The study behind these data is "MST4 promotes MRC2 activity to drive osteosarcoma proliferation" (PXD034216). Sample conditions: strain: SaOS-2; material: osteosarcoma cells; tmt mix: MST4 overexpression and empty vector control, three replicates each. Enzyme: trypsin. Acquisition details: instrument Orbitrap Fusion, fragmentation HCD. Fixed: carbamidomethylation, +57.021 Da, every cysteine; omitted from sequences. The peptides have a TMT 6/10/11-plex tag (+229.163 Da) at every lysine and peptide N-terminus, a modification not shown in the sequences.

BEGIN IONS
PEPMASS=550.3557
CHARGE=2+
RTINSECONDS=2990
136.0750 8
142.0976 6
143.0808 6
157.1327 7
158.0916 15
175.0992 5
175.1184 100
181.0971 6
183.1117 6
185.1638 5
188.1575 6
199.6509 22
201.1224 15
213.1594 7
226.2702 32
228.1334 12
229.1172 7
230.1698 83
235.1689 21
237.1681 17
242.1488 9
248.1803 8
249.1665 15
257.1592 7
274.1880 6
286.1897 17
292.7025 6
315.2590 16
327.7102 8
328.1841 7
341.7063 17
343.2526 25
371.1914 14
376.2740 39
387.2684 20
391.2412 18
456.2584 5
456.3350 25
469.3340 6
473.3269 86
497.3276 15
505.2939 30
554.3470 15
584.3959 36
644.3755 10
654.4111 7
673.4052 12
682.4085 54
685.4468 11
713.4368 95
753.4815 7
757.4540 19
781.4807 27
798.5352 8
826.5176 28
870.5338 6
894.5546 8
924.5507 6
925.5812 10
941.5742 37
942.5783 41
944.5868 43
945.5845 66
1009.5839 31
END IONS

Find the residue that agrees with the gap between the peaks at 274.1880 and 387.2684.
Taking the difference yields 113.0804, in agreement with leucine or isoleucine (L/I), residue mass 113.0841.

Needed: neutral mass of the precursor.
1098.697 Da, which is the difference m/z − 1.00728 multiplied by 2.

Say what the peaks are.
175.1184 y1
274.1880 y2
387.2684 y3
644.3755 y5
757.4540 y6
343.2526 b1
456.3350 b2
584.3959 b3
713.4368 b4
826.5176 b5
925.5812 b6
158.0916 y1-NH3
257.1592 y2-NH3
315.2590 a1
685.4468 a4
371.1914 internal LQE
230.1698 cleaved tag

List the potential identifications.
LLQEIVR
Probability: 98%

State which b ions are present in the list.
b1, b2, b3, b4, b5 and b6.

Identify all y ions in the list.
y1, y2, y3, y5 and y6.